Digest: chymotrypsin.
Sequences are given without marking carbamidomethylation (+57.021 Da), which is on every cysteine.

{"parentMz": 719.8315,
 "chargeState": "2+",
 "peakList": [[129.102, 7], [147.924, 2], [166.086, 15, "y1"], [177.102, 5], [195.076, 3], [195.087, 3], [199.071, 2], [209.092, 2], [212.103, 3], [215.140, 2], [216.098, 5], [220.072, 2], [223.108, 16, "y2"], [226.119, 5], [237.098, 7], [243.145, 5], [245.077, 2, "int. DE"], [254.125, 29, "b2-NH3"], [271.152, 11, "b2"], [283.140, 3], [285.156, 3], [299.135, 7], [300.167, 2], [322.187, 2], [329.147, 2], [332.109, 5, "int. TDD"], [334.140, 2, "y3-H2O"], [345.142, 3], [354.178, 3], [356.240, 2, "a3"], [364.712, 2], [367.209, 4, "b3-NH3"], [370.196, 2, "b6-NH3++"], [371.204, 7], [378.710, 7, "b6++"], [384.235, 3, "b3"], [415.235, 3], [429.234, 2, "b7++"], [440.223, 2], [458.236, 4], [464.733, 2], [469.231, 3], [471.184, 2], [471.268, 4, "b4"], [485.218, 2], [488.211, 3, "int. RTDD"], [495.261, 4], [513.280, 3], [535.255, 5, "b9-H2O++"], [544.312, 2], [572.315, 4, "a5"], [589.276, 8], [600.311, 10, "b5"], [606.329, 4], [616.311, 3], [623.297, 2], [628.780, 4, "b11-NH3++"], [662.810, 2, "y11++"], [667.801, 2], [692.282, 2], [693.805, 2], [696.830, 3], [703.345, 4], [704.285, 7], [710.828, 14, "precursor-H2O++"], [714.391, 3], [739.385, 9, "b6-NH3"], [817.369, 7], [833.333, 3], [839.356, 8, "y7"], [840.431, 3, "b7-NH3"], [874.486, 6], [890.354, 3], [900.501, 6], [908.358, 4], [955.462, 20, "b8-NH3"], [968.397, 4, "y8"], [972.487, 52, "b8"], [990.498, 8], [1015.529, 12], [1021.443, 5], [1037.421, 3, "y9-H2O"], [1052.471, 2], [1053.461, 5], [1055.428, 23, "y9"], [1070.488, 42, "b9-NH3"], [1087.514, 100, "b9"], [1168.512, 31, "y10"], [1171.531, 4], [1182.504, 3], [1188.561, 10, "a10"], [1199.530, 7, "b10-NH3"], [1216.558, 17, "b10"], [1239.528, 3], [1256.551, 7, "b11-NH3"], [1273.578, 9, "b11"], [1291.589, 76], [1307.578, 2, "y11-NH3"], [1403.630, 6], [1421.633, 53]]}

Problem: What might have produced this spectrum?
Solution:
1. NRISERTDDEGF (confidence 99%)

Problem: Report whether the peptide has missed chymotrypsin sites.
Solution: Missed sites: 0.

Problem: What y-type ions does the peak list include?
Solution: y1, y2, y7, y8, y9, y10 and y11.